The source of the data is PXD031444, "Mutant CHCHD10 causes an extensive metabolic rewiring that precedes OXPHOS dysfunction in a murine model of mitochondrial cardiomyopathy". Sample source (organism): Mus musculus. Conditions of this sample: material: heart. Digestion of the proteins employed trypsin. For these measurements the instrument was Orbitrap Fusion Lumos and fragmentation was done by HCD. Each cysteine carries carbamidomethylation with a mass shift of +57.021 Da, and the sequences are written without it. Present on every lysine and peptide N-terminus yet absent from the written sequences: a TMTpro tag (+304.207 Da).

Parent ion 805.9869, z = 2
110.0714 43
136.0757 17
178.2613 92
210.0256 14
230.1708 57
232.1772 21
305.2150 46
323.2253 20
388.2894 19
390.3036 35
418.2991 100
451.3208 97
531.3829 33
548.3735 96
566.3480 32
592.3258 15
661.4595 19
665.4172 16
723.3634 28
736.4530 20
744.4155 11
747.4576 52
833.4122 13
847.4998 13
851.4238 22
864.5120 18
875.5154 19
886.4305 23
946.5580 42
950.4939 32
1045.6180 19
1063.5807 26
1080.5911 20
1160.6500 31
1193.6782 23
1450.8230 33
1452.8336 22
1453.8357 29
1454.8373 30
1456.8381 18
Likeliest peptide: LLTDQAVDK
Confidence: 99%
Lower-ranked matches: none in contention
Error: +3.5 ppm
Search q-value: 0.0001
Precursor neutral mass: 1609.959 Da
Marked peaks: 451.3208 -> y1; 566.3480 -> y2; 665.4172 -> y3; 736.4530 -> y4; 864.5120 -> y5; 1080.5911 -> y7; 1193.6782 -> y8; 418.2991 -> b1; 531.3829 -> b2; 747.4576 -> b4; 875.5154 -> b5; 946.5580 -> b6; 1045.6180 -> b7; 1160.6500 -> b8; 390.3036 -> a1; 305.2150 -> tag ion